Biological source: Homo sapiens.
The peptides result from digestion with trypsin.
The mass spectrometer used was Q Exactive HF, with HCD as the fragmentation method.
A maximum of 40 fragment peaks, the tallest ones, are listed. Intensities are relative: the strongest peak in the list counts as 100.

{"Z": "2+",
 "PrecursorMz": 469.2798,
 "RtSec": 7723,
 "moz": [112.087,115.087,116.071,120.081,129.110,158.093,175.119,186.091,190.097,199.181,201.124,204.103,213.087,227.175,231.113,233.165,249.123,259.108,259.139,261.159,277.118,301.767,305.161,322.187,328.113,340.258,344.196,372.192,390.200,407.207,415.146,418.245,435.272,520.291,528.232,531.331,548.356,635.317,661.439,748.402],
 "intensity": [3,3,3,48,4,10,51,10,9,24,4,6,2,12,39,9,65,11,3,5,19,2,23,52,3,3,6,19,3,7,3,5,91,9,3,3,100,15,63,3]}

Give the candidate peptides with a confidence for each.
EFLLIFR, 0.99

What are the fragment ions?
175.12 is y(1); 322.19 is y(2); 435.27 is y(3); 548.36 is y(4); 661.44 is y(5); 277.12 is b(2); 390.20 is b(3); 158.09 is y(1)-17; 305.16 is y(2)-17; 418.25 is y(3)-17; 531.33 is y(4)-17; 259.11 is b(2)-18; 372.19 is b(3)-18; 249.12 is a(2); 199.18 is LL-28 internal; 227.18 is LL internal; 233.17 is FL-28 internal; 261.16 is FL internal; 340.26 is LLI internal; 112.09 is R-17 immonium; 120.08 is F immonium